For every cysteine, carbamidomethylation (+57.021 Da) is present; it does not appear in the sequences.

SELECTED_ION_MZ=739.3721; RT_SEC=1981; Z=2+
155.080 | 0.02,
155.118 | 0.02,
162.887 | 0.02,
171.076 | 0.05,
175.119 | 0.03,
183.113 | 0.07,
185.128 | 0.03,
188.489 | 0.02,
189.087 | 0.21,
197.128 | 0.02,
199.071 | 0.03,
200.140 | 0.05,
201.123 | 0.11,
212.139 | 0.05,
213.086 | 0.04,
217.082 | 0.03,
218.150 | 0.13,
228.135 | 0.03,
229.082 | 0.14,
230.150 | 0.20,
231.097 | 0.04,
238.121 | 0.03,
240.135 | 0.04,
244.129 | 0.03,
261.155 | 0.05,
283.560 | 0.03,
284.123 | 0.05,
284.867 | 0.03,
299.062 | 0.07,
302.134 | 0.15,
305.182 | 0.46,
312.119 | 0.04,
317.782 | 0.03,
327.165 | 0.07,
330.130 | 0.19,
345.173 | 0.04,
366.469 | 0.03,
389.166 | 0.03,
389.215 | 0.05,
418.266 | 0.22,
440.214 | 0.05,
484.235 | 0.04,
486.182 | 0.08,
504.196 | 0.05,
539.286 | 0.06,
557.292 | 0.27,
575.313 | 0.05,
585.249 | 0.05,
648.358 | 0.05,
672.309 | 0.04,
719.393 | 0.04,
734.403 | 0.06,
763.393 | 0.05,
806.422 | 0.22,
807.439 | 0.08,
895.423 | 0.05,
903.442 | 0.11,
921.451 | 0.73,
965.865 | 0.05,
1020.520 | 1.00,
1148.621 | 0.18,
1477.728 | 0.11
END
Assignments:
* 189.087 = int. DT-CO
* 199.071 = int. DT-H2O
* 200.140 = y(2)-H2O+
* 201.123 = y(2)-NH3+
* 212.139 = int. TK-H2O
* 213.086 = int. TE-H2O
* 217.082 = int. DT
* 218.150 = y(2)+
* 229.082 = b(2)+
* 230.150 = int. TK
* 231.097 = int. TE
* 302.134 = a(3)+
* 305.182 = y(3)+
* 312.119 = b(3)-H2O+
* 330.130 = b(3)+
* 389.166 = int. SATE
* 418.266 = y(4)+
* 440.214 = b(4)-H2O+
* 539.286 = b(5)-H2O+
* 557.292 = b(5)+
* 648.358 = y(6)+
* 719.393 = y(7)+
* 806.422 = y(8)+
* 903.442 = y(9)-H2O+
* 921.451 = y(9)+
* 1020.520 = y(10)+
* 1148.621 = y(11)+
Candidates, best first:
- (ac)-ADTKVDSATEISAK (0.99)
Modifications: acetylation on the N-terminus; Elemental formula: C61H104N16O26; Calculated monoisotopic mass: 1476.7308 Da; Precursor mass error: -0.8 ppm; Measured neutral mass: 1476.730 Da

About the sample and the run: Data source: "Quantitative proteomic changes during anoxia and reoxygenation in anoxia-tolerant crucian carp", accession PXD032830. Tissue lysis, acetone precipitation, reduction and alkylation, trypsin digestion, ZipTip C18 cleanup; nano-LC on a 50 cm PepMap C18 column with a Q Exactive, data-dependent top-10 HCD, label-free quantification. Recorded for this sample: organism: Carassius carassius. The peptides come from proteins digested with trypsin. Analysis was carried out on Q Exactive.